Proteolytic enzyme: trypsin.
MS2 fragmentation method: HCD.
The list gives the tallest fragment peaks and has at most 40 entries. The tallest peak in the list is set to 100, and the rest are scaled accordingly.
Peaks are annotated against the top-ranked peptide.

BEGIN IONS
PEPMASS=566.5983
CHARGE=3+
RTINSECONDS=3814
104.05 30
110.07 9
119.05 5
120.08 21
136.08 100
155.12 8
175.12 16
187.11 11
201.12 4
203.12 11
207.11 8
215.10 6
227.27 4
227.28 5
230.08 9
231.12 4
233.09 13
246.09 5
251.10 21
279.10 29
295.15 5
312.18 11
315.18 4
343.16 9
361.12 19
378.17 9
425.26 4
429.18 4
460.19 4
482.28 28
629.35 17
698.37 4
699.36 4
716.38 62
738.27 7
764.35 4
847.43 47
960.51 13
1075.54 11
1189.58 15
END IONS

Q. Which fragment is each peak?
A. Imm-M 104.05, Imm-H 110.07, Imm-F 120.08, Imm-Y 136.08, y1 175.12, int DV-CO 187.11, int VM-CO 203.12, int DV 215.10, int ND 230.08, int VM 231.12, int MN 246.09, a2 251.10, b2 279.10, y2-NH3 295.15, y2 312.18, y5^2 315.18, int NDL 343.16, int MND 361.12, b3 378.17, y3 425.26, int DVMN 460.19, y4 482.28, y5 629.35, y6-H2O 698.37, y6-NH3 699.36, y6 716.38, b6 738.27, y7 847.43, y8 960.51, y9 1075.54, y10 1189.58

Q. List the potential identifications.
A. YDVMNDLMSFGIHR [very strong, 99%]